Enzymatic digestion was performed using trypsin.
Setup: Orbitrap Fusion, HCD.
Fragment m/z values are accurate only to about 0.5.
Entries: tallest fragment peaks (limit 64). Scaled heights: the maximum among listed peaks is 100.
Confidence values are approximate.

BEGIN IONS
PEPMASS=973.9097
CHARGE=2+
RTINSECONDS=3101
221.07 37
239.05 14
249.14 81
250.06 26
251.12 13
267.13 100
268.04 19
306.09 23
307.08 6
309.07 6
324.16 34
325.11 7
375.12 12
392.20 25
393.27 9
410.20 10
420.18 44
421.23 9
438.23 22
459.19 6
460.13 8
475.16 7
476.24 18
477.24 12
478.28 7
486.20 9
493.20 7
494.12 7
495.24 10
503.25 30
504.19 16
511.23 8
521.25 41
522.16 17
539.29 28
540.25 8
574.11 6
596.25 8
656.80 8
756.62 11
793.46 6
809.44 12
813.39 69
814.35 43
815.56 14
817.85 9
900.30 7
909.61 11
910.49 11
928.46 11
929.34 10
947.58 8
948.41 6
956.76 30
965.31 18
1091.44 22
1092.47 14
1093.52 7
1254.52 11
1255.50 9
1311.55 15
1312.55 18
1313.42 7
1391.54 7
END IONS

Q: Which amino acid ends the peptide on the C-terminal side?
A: M = methionine.

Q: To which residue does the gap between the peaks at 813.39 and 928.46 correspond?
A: Observed 115.07, residue mass 115.03, matched to aspartate (D).

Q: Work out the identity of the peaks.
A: y2 +TM = 251.12, y6 = 813.39, y7 +D = 928.46, y8 +Y = 1091.44, y9 +Y = 1254.52, y10 +G = 1311.55, y15²⁺ = 909.61, b2 +EH = 267.13, b3 +G = 324.16, b4 +N = 438.23, b5 +T = 539.29, b11²⁺ = 596.25, y7-H2O = 910.49, y11-NH3 = 1391.54, b2-H2O = 249.14, b3-H2O = 306.09, b4-H2O = 420.18, b5-H2O = 521.25, a2 = 239.05, a4 = 410.20, a5 = 511.23, b5+i = 540.25, y6+i = 814.35, y8+i = 1092.47, y9+i = 1255.50

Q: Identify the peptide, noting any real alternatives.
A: EHGNTPGYYDGRYWTM [confident, 99%]

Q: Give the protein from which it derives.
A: Ribulose bisphosphate carboxylase small subunit 2B, chloroplastic (RBCS-2B, P10797), residues 109 to 124 (not unique: other genes encoding it, 4).

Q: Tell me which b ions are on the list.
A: b2, b3, b4, b5 and b11.

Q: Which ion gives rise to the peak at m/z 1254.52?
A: The signal at m/z 1254.52 corresponds to y9, namely the last 9 residues (YYDGRYWTM), charge 1+.

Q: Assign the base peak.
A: What appears at m/z 267.13 is b2, namely the first 2 residues (EH), charge 1+.